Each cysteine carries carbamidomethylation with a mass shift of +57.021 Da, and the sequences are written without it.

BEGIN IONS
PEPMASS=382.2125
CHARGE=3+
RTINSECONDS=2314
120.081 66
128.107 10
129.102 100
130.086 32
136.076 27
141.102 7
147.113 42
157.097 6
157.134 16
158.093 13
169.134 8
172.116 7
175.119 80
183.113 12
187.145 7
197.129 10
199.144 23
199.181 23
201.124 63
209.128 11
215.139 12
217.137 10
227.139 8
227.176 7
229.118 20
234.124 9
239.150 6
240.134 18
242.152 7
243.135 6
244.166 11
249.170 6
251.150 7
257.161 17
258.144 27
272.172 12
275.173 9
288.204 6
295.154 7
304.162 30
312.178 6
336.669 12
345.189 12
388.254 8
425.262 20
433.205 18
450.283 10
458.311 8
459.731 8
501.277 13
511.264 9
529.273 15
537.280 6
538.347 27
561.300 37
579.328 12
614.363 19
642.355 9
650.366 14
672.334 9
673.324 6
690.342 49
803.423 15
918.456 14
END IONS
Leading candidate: ILDIEKEER
Match probability: 99%
PTMs: none
Chemical formula: C49H85N13O18
Calculated mass: 1143.6136 Da
Error: +1.8 ppm
Share of listed intensity explained: 27%
Bonds covered: 7 of 8
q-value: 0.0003
From protein: Conserved domain protein (TDE_1556, Q73MF2)
Protein positions: 81-89
Order taken from the database: none
Assignments:
158.093  y(1)-NH3+
175.119  y(1)+
199.181  a(2)+
227.176  b(2)+
304.162  y(2)+
336.669  y(5)-H2O++
433.205  y(3)+
459.731  y(7)++
561.300  y(4)+
672.334  y(5)-H2O+
690.342  y(5)+
803.423  y(6)+
918.456  y(7)+
Looks chimeric with: STRPSLLIQK, charge 3, m/z 381.57; its peaks: y(1)+ 147.113, y(2)+ 275.173, b(3)+ 345.189, y(3)+ 388.254, b(5)+ 529.273, b(6)+ 642.355

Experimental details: Sample source (organism): Treponema denticola ATCC 35405. Conditions of this sample: strain: ATCC 35405. Peptides were produced with trypsin as the protease. Fragment spectra were generated by HCD and measured on Q Exactive.